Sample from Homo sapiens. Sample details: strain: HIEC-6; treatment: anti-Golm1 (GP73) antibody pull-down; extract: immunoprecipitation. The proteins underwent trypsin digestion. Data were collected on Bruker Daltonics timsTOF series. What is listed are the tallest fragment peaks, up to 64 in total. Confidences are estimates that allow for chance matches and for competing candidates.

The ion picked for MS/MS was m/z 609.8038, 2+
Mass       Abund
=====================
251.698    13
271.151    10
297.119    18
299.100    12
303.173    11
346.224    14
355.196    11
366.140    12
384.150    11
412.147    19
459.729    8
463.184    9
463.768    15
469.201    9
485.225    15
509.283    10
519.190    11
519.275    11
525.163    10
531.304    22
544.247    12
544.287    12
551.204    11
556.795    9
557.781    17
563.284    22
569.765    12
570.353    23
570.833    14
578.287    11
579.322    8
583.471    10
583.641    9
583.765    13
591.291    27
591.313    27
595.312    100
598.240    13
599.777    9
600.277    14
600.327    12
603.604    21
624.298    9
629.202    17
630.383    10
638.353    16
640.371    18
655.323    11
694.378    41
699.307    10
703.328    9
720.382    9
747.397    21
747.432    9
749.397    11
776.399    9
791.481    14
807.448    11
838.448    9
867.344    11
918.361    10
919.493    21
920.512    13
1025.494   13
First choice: [-17.0265]-QANDLVSTLM[+15.9949]K
Assignment confidence: very likely
Also possible: none in contention
PTMs: cyclisation to pyroglutamate on the N-terminus and oxidation on M10 | Elemental formula: C51H87N13O19S | Calculated monoisotopic mass: 1217.5962 Da | Precursor error: -2.6 ppm | Matched intensity: 23% | Cleavages seen: 4 of 10 | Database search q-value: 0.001 | Protein: Unconventional myosin-Ie (MYO1E, Q12965) | Location: 568-578 | Order not shown by the fragments: Q1-N3, S7-K11
Peak annotations:
m/z 297.119: b3
m/z 384.150: a4
m/z 412.147: b4
m/z 578.287: y5-NH3
m/z 595.312: y5
m/z 624.298: b6
m/z 630.383: y6-CH4SO
m/z 694.378: y6